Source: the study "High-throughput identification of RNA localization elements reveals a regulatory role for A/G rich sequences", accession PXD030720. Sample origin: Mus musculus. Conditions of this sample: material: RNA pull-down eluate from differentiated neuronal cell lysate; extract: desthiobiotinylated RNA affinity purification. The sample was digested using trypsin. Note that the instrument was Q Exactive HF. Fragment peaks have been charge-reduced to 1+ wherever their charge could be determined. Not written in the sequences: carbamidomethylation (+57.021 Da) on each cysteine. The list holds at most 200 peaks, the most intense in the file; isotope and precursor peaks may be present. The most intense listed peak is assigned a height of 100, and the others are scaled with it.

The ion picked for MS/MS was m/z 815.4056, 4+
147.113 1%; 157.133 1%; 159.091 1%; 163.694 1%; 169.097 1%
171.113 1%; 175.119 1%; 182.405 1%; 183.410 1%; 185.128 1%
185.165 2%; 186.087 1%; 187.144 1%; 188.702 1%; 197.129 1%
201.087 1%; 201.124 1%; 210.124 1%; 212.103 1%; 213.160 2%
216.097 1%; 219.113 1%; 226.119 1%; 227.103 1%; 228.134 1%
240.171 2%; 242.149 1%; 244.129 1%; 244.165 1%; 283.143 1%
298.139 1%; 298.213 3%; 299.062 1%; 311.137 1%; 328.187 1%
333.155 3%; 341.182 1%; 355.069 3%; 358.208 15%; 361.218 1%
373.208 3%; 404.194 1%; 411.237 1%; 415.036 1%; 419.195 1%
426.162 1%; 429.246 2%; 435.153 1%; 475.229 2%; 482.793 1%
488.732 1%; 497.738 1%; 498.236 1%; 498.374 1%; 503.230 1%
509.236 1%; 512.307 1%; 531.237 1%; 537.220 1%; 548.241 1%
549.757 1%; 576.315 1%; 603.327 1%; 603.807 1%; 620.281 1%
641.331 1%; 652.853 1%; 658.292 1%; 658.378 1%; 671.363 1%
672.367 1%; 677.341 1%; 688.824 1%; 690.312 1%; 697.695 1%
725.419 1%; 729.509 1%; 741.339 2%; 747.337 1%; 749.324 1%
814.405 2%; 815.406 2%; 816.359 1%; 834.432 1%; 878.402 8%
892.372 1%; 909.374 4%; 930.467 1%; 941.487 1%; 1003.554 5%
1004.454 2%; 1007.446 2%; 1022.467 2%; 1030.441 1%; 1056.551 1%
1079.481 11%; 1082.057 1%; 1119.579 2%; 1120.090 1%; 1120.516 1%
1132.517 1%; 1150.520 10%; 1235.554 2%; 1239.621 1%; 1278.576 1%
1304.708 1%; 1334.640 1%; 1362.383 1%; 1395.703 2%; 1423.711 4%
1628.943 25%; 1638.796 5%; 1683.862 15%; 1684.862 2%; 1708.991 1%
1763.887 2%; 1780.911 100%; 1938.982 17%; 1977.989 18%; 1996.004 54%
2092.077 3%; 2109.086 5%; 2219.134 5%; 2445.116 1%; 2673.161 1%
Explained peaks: 147.113 = y1 | 157.133 = int. AI-CO | 169.097 = int. PA | 171.113 = int. GI | 185.128 = int. AI | 186.087 = int. GQ | 201.087 = int. AE | 212.103 = int. PN | 216.097 = int. GGT | 219.113 = int. AF | 226.119 = int. APG | 228.134 = int. GIG | 242.149 = int. IGA | 244.129 = y2-NH3 | 333.155 = b3 | 341.182 = y3-NH3 | 358.208 = y3 | 404.194 = b4 | 411.237 = y4-H2O | 419.195 = int. AEFA | 429.246 = y4 | 435.153 = int. TM(ox)EG | 475.229 = b5 | 576.315 = y5 | 815.406 = precursor^4+ | 909.374 = b9 | 930.467 = y9 | 941.487 = y18^2+ | 1004.454 = b10-H2O | 1022.467 = b10 | 1079.481 = b11 | 1082.057 = y22-NH3^2+ | 1132.517 = b12-H2O | 1150.520 = b12 | 1683.862 = y16 | 1684.862 = y16 iso1 | 1763.887 = y17-NH3 | 1780.911 = y17 | 1938.982 = y19 | 1977.989 = y20-H2O | 1996.004 = y20 | 2092.077 = y21-NH3 | 2109.086 = y21 | 2219.134 = y23-H2O
Top hit: FGQAATM(ox)EGIGAIGGTPPAFNRPAPGAEFAPNK, high
Calculated monoisotopic mass: 3257.5928 Da
Protein: Non-POU domain-containing octamer-binding protein (Nono, Q99K48)
Location: 437-469
Species: Mus musculus
Order not fixed by the main ion series: F1-Q3, T6-G9, P18-A24, P25-E28, P31-N32